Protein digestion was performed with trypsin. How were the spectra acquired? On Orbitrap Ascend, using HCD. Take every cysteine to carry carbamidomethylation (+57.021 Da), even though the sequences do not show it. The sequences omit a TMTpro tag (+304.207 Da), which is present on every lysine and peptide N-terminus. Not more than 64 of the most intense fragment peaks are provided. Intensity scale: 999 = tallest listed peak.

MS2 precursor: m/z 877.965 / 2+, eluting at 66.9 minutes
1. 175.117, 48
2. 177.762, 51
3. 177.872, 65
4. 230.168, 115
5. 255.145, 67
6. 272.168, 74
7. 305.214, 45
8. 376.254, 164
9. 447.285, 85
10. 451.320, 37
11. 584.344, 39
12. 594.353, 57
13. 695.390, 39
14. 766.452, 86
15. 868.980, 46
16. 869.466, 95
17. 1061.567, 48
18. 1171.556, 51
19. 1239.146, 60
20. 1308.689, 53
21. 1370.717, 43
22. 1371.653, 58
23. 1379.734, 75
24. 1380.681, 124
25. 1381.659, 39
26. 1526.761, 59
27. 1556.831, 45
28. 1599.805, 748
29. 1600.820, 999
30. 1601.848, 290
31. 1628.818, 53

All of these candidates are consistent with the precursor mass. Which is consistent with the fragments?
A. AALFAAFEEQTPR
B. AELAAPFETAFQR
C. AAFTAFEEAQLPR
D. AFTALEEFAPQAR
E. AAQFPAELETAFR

The answer is C.

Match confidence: very strong
Fragment assignments: y1 (175.117) | y2-NH3 (255.145) | y2 (272.168) | tag ion (305.214) | b1 (376.254) | b2 (447.285) | y5 (584.344) | b3 (594.353) | y6-H2O (695.390) | b5 (766.452) | precursor-H2O(2+) (868.980) | precursor-NH3(2+) (869.466) | b10 (1370.717)